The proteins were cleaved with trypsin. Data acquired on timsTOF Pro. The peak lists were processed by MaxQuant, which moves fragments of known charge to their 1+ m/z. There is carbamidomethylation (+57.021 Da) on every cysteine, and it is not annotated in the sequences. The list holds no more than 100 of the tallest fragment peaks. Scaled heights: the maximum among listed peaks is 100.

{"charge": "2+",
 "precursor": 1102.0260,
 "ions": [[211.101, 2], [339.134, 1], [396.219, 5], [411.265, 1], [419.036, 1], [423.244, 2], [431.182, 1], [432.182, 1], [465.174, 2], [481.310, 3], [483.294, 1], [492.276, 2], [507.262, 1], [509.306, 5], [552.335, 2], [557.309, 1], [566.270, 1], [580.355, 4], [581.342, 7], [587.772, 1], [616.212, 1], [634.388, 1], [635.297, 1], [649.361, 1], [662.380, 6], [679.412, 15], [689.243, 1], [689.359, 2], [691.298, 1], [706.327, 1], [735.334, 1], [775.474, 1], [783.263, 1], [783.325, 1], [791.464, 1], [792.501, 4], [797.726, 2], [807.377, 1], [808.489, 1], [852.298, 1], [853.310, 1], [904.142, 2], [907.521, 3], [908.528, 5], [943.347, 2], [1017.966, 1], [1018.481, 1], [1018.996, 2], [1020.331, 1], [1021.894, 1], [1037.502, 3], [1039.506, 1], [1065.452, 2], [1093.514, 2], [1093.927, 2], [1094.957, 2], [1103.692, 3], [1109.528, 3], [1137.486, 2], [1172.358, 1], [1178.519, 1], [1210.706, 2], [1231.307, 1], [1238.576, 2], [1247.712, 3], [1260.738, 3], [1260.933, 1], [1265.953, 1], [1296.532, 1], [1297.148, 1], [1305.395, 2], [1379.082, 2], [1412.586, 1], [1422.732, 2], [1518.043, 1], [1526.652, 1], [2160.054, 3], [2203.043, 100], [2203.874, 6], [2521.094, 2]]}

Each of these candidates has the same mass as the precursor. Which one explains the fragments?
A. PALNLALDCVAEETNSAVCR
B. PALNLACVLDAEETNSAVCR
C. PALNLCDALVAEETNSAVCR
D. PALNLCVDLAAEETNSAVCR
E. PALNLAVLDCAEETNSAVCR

PALNLAVLDCAEETNSAVCR, listed as E.

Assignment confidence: 0.99
Peak identities:
* 396.219 = b4
* 481.310 = a5
* 492.276 = b5-NH3
* 509.306 = b5
* 580.355 = b6
* 662.380 = b7-NH3
* 679.412 = b7
* 706.327 = y6
* 775.474 = b8-NH3
* 792.501 = b8
* 807.377 = y7
* 907.521 = b9
* 1017.966 = y18++
* 1065.452 = y9
* 1093.514 = prec-NH3++
* 1296.532 = y11
* 2203.043 = prec